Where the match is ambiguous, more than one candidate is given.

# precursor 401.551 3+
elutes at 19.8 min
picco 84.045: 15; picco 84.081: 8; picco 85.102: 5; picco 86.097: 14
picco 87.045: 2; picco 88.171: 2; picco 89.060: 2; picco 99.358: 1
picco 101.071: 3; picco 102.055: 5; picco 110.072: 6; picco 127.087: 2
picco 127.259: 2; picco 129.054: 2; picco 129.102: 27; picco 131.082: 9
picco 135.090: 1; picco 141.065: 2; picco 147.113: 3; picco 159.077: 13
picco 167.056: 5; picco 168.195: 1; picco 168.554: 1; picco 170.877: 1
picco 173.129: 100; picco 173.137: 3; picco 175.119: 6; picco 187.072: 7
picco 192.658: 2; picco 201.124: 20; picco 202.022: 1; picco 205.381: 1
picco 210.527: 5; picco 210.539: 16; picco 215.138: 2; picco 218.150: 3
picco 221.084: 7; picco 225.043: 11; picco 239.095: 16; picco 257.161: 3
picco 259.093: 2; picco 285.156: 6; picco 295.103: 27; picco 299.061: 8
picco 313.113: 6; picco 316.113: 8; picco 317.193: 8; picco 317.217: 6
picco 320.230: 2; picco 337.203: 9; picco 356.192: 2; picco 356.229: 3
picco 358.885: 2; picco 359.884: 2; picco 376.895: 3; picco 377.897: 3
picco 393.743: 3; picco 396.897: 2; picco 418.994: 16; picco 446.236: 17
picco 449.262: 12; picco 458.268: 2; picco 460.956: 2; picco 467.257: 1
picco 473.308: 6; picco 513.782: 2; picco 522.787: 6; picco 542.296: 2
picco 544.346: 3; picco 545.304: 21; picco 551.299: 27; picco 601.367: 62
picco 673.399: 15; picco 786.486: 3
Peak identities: y1 175.119, y3 317.193, y4 446.236, y5 545.304, y6 673.399, y6^2+ 337.203, y7 786.486, y7^2+ 393.743, y8^2+ 458.268, y9^2+ 522.787, y10^2+ 551.299, b2 159.077, y8-H2O^2+ 449.262, y9-H2O^2+ 513.782, y10-H2O^2+ 542.296, b2-H2O 141.065, a2 131.082, int. GEE 316.113, immonium E-H2O 84.045, immonium K-NH3 84.081, immonium L/I 86.097, immonium E 102.055
Proposed peptide: TGEEIKVEAAR [99%]
Modifications: none
Explained intensity: 33%
Bonds covered: 9 of 10
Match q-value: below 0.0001
Observed mass: 1201.631 Da
Stretches of unproven order: none

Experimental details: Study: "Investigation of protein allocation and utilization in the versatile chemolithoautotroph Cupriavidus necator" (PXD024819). Origin (species): Cupriavidus necator H16. Experimental condition: strain: H16 (DSM 428); genome: GCA_000009285.2; material: whole cells; setting: chemostat steady state; medium: minimal medium, ammonium limitation (fructose carbon source); dilution rate: 0.20 per hour. The enzyme used for digestion was trypsin. Data were collected with HCD fragmentation on Q Exactive HF.